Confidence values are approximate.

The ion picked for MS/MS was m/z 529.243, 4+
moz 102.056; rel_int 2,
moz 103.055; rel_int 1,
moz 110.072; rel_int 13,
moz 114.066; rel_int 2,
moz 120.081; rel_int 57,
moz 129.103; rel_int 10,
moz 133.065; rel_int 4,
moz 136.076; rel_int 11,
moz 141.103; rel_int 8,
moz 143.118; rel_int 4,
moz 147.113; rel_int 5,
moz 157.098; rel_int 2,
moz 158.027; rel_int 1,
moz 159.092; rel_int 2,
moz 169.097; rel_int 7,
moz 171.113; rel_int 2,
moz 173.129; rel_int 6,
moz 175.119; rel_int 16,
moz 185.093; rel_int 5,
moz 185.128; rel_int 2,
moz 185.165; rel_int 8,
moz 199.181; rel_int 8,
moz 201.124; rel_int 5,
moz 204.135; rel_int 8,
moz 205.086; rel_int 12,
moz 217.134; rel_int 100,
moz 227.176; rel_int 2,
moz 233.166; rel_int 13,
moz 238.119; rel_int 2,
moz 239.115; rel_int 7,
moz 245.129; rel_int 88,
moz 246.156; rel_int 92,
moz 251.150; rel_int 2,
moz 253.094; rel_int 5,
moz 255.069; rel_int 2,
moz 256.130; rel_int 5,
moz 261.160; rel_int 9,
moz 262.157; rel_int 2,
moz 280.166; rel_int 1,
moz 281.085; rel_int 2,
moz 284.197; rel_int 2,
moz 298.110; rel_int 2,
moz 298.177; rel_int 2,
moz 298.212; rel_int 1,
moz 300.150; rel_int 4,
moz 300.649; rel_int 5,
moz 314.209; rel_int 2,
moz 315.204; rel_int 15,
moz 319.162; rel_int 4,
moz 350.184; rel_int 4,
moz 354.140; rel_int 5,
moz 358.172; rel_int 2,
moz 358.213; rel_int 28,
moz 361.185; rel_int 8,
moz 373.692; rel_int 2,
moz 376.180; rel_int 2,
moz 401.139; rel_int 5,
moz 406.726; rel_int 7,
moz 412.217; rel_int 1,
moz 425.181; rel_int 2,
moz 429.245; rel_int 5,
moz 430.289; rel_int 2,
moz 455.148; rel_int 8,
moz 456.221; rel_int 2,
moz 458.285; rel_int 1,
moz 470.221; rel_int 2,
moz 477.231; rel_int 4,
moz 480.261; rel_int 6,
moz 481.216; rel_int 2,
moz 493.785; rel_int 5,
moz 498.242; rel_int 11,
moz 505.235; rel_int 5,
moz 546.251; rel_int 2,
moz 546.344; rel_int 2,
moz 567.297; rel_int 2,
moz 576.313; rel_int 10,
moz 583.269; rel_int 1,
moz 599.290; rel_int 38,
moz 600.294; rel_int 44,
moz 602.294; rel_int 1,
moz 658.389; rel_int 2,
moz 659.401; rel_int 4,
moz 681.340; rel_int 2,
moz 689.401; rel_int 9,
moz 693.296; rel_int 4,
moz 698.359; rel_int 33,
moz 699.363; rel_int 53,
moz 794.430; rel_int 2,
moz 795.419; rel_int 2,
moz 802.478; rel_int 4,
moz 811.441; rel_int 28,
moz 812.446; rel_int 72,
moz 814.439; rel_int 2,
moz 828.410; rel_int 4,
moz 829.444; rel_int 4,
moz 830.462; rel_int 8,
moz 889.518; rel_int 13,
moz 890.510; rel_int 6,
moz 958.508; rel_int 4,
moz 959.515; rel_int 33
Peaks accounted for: -
Matches: no reliable match

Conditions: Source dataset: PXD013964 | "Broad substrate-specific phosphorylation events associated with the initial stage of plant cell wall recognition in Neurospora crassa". Sample source (organism): Neurospora crassa. Mycelia lysed, reduced, alkylated, trypsin digested, C18 desalted; 200 µg peptides enriched for phosphopeptides by Fe3+-NTA IMAC; label-free LC-MS/MS on Q Exactive (HF) for global and phospho-proteome. Experimental condition: strain: FGSC 2489; genotype: wild type; medium: Vogel's salts, pre-grown on 2% sucrose; treatment: cellobiose; dose: 0.5%; time: 2 minute. Proteolysis: trypsin.